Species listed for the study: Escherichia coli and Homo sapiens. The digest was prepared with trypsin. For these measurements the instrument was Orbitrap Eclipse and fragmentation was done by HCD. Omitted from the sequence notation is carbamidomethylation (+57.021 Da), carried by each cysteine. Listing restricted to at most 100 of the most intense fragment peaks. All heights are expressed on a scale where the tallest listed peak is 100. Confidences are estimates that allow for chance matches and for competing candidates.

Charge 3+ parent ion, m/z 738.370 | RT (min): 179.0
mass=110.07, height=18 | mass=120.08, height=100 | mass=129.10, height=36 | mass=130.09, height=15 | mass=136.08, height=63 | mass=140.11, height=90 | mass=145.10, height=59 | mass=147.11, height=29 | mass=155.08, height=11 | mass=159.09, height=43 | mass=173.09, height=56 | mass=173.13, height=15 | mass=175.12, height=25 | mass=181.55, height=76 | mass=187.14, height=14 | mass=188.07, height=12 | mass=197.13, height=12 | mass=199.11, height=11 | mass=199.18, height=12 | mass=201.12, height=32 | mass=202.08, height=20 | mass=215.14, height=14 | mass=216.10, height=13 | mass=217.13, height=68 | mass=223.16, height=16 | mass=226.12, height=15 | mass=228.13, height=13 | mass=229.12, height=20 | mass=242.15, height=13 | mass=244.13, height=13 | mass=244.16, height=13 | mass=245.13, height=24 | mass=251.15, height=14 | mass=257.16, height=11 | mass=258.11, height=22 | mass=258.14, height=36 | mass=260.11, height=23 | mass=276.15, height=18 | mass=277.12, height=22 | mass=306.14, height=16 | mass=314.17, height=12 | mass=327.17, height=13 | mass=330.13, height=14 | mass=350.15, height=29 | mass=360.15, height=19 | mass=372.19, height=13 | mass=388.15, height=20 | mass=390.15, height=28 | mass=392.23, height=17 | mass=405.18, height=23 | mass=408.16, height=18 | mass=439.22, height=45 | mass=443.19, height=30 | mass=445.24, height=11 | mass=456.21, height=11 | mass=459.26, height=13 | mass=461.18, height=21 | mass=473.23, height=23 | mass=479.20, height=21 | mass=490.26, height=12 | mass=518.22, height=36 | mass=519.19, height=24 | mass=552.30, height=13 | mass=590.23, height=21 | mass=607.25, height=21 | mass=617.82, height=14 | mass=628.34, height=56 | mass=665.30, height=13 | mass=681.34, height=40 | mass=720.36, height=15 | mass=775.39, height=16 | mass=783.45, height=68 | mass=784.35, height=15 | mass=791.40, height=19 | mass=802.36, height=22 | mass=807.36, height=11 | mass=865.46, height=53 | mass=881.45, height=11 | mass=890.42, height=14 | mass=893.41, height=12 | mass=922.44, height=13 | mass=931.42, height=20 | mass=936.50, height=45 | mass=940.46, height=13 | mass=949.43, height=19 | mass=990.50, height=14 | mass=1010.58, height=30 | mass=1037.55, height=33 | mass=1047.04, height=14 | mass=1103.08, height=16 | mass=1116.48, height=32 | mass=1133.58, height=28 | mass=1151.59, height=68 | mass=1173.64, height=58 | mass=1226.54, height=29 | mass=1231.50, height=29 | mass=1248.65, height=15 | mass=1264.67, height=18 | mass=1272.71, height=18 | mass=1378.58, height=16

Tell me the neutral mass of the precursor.
M = (m/z − 1.00728) × 3 = 2212.088 Da.

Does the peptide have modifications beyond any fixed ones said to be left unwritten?
Yes, namely propionylation on K14.

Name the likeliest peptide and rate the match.
TASNVEEAFINTAK[+56.0262]EIYEK
Estimated confidence: probable
Runners-up: n/a

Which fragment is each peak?
- 120.08: imm. F
- 129.10: y1-H2O
- 130.09: y1-NH3
- 136.08: imm. Y
- 145.10: a2
- 147.11: y1
- 155.08: b2-H2O
- 173.09: b2
- 258.14: y2-H2O
- 276.15: y2
- 330.13: internal EEA
- 372.19: internal ASNV
- 439.22: y3
- 445.24: a5
- 456.21: b5-NH3
- 473.23: b5
- 552.30: y4
- 681.34: y5
- 784.35: b8-H2O
- 802.36: b8
- 865.46: y6
- 931.42: b9-H2O
- 936.50: y7
- 949.43: b9
- 1037.55: y8
- 1133.58: y9-H2O
- 1151.59: y9
- 1264.67: y10

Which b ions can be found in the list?
b2, b5, b8 and b9.

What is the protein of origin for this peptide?
Ras-related protein Rab-2A (RAB2A, P61019, Homo sapiens), residues 152 to 170.

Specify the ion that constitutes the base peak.
The ion imm. F gives the peak at m/z 120.08; it corresponds to the immonium ion of phenylalanine.

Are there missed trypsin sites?
Zero.